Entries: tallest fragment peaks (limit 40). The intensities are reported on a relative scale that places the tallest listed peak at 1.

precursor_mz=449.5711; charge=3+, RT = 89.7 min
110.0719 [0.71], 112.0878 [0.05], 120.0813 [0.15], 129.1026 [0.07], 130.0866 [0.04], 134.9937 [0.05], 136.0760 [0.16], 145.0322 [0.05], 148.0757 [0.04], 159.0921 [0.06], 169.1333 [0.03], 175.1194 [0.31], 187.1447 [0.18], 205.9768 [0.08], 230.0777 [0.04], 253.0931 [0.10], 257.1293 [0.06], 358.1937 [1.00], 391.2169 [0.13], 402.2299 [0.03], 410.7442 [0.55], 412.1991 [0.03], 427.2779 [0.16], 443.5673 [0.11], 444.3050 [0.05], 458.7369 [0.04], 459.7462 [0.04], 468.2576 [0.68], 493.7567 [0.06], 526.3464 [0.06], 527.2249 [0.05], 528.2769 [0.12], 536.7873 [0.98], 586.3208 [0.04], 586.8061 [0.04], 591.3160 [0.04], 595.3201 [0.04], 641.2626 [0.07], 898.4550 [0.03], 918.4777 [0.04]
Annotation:
| m/z | ion |
|---|---|
| 175.1194 | y1 +R |
| 444.3050 | y3 +IR |
| 410.7442 | y6^2 +NYV |
| 468.2576 | y7^2 +D |
| 536.7873 | y8^2 +H |
| 358.1937 | y8^3 |
| 586.3208 | y9^2 +V |
| 391.2169 | y9^3 |
| 412.1991 | b3 +[Formyl]-FVH |
| 527.2249 | b4 +D |
| 427.2779 | y3-NH3 |
| 526.3464 | y4-NH3 |
| 402.2299 | y6-NH3^2 |
| 918.4777 | y7-NH3 |
| 459.7462 | y7-NH3^2 |
| 528.2769 | y8-NH3^2 |
| 257.1293 | b2-H2O |
| 148.0757 | a1 |
| 443.5673 | parent-H2O^3 |
| 230.0777 | internal DN |
| 253.0931 | internal HD |
| 110.0719 | immonium H |
| 112.0878 | immonium R-NH3 |
| 120.0813 | immonium F |
| 136.0760 | immonium Y |
Candidates, best first:
1. [Formyl]-FVHDNYVIRR [85%]
Formula: C61H91N19O16; Monoisotopic mass: 1345.6891 Da; Error: +1.7 ppm; Explained intensity: 87%; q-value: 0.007; Observed mass: 1345.691 Da; Residues the ladder does not order: N5-V7, I8-R9

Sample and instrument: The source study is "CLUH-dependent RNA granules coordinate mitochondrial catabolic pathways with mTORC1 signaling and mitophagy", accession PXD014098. The sample was prepared from Mus musculus. Sample conditions: material: primary hepatocytes; genotype: liver-specific Cluh knockout. Digestion protease: trypsin. Which instrument and fragmentation? Q Exactive and HCD.